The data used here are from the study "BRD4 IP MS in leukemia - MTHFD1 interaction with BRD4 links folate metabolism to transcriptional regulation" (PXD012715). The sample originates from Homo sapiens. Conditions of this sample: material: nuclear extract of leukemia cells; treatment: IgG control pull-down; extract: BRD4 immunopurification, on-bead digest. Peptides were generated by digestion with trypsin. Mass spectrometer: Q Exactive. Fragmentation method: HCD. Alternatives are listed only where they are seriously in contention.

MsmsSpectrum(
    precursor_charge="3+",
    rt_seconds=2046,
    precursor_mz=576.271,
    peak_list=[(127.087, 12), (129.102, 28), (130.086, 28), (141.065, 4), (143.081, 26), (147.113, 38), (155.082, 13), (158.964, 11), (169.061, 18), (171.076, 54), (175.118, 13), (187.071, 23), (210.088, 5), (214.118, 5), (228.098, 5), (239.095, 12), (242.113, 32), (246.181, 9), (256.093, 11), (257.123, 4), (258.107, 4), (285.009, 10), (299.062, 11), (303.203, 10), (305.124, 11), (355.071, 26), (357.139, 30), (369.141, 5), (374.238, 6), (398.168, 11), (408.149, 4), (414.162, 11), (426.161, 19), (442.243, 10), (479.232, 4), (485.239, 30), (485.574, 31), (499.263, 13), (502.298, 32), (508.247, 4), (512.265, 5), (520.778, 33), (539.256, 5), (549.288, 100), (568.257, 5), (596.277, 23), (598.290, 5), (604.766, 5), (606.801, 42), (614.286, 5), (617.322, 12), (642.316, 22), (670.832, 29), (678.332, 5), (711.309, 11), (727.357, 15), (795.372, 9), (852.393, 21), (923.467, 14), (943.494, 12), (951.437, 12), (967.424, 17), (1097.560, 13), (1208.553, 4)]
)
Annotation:
127.09  internal GP-CO
129.10  y1-H2O
130.09  y1-NH3
143.08  internal AA
147.11  y1
155.08  internal GP
169.06  b2-H2O
171.08  internal P(+15.99)G
187.07  b2
242.11  internal P(+15.99)GA
246.18  y2
256.09  b3-H2O
257.12  internal GAAG
258.11  internal GSP(+15.99)
303.20  y3
357.14  internal P(+15.99)GAD
369.14  b4-H2O
374.24  y4
414.16  internal P(+15.99)GADG
426.16  b5-H2O
485.24  y16³⁺
485.57  y16³⁺+i
502.30  y6
512.27  y11-NH3²⁺
520.78  y11²⁺
539.26  internal PP(+15.99)GRD
549.29  y12²⁺
596.28  internal PP(+15.99)GRDG
598.29  y13-NH3²⁺
606.80  y13²⁺
617.32  y7
642.32  y14²⁺
670.83  y15²⁺
727.36  y16²⁺
943.49  y10
1097.56  y12
Suggested sequence: EGSP(+15.99)GADGPP(+15.99)GRDGAAGVK
Match probability: 0.75
Measured neutral mass: 1725.791 Da